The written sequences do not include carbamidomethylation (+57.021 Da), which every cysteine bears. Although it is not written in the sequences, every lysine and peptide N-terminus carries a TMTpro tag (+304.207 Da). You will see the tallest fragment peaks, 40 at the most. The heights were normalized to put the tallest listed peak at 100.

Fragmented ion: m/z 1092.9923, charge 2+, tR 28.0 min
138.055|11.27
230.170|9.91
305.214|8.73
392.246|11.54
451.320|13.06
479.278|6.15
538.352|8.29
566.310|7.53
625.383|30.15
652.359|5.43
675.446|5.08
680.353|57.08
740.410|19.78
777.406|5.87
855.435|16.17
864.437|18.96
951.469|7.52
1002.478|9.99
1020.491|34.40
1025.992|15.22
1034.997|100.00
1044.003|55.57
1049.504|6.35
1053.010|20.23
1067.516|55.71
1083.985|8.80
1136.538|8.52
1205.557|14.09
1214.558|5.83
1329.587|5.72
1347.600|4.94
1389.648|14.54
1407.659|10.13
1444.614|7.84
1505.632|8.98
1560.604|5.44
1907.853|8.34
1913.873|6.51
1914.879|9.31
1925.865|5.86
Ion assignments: 451.320 -> y_1 +K, 538.352 -> y_2 +S, 625.383 -> y_3 +S, 740.410 -> y_4 +D, 855.435 -> y_5 +D, 1067.516 -> y_7 +PD, 1505.632 -> y_11, 392.246 -> b_1 +S, 479.278 -> b_2 +S, 566.310 -> b_3 +S, 680.353 -> b_4 +N, 777.406 -> b_5 +P, 864.437 -> b_6 +S, 951.469 -> b_7 +S, 1560.604 -> b_12, 1049.504 -> y_7-H2O, 1136.538 -> y_8-H3PO4, 1407.659 -> y_11-H3PO4, 1020.491 -> b_8-H3PO4, 1347.600 -> b_11-H3PO4, 652.359 -> a_4, 1044.003 -> precursor-H3PO4^2+, 1083.985 -> precursor-H2O^2+, 305.214 -> intact tag
Peptide: SSSNPSSS[Phospho]PDDDSSK
Probability: 99%
Mods: phosphorylation on S8
Calculated monoisotopic mass: 2183.9717 Da
Precursor error: -0.7 ppm
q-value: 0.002
Protein: TBC1 domain family member 5 (TBC1D5, Q92609)
Residues: 769-783
Taxon: Homo sapiens
Order not fixed by the main ion series: P9-D10

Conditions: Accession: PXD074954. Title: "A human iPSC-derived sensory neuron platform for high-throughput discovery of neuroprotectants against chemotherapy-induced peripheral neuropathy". The analysed material came from Homo sapiens. Conditions of this sample: run type: fraction series; extract: Fe-NTA phosphopeptide enrichment; fraction: 9. Enzyme: trypsin. Fragmentation: HCD; instrument: Orbitrap Ascend.